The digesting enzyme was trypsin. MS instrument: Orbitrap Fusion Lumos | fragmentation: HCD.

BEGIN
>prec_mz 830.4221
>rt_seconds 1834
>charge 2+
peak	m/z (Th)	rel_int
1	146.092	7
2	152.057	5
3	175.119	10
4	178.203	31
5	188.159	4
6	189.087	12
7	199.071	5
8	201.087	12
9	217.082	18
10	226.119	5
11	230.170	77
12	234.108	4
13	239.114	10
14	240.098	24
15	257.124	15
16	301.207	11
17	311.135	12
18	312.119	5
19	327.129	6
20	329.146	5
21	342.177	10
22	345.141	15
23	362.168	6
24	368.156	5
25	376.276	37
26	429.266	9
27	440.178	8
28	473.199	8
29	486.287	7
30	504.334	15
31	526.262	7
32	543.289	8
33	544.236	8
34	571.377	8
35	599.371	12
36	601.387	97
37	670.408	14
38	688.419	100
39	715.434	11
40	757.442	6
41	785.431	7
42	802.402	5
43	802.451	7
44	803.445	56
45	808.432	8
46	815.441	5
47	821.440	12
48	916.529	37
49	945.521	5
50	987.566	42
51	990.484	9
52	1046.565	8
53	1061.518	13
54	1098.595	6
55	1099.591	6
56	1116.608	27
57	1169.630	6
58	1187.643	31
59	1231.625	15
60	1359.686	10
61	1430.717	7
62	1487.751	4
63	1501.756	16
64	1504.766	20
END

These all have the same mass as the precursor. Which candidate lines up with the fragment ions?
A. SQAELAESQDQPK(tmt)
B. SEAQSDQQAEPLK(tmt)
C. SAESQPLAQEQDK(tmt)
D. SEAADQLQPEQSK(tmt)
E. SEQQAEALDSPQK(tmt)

The answer is E.

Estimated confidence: 0.99
Matched peaks: y1 (376.276), y2 (504.334), y3 (601.387), y4 (688.419), y5 (803.445), y6 (916.529), y7 (987.566), y8 (1116.608), y9 (1187.643), b2 (217.082), b3 (345.141), b4 (473.199), b5 (544.236), y4-H2O (670.408), y5-H2O (785.431), y8-H2O (1098.595), y8-NH3 (1099.591), y9-H2O (1169.630), b2-H2O (199.071), b3-H2O (327.129), a2 (189.087), AE internal (201.087), PQ internal (226.119), QQ internal (257.124), QAE-H2O internal (311.135), QAE internal (329.146), whole tag (230.170)